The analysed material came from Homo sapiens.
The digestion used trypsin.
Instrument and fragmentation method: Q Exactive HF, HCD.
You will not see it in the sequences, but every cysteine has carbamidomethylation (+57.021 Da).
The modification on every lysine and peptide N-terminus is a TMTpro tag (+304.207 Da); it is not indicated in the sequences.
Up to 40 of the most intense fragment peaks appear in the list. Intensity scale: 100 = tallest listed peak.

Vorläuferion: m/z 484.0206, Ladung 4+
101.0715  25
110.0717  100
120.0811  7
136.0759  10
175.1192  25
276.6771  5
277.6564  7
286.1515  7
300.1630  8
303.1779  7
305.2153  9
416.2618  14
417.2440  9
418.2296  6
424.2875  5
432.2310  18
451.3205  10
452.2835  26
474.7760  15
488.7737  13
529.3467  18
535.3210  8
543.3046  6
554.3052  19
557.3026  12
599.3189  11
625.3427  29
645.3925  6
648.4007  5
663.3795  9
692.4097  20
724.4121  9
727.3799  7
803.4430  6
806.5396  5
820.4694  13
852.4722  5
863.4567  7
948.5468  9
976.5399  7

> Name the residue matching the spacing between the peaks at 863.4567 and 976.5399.
Observed 113.0832, residue mass 113.0841, matched to leucine or isoleucine (L/I).

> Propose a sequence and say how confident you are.
RDAESIHQYLLQR - confident

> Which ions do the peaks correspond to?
{"imm. H": 110.0717, "imm. Q": 101.0715, "y1": 175.1192, "y5": 692.4097, "y4": 529.3467, "b5^2": 432.2310, "y3": 416.2618, "b6^2": 488.7737, "y6": 820.4694, "b7^2": 557.3026, "imm. Y": 136.0759, "whole tag": 305.2153, "a6": 948.5468, "b6": 976.5399, "b5": 863.4567, "y2-17": 286.1515, "y2": 303.1779, "y6-17": 803.4430}